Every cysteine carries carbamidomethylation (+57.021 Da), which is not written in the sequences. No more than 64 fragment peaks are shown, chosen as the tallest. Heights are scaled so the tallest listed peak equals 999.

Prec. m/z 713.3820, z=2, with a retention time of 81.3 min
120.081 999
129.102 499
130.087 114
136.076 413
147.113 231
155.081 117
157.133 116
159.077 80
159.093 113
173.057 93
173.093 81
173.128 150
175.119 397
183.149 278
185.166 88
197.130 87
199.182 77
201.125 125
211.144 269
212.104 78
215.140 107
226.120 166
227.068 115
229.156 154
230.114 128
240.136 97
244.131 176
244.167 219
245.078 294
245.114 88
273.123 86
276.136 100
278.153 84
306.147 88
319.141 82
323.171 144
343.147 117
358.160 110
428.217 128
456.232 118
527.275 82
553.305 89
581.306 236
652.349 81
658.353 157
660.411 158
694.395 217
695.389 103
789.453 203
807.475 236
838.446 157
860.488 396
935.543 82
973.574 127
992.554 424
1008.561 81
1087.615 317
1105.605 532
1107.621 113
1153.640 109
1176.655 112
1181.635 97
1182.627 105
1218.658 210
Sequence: TGFQGQLISTFAR (50%) or TGFQGQIISTFAR (50%)
The sequence fits with Ile and with Leu.
Peak identities, assuming the first: imm(F) 120.081; b2 159.077; y1 175.119; a3 278.153; b3 306.147; y5 581.306; y6 694.395; y7-H2O 789.453; y7 807.475; y8 935.543; y9 992.554

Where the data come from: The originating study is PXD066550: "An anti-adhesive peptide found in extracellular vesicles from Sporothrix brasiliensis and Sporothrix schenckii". The sample analysed here came from Sporothrix sp. The proteins had been digested by trypsin. Fragmentation: HCD; instrument: Orbitrap Exploris 480.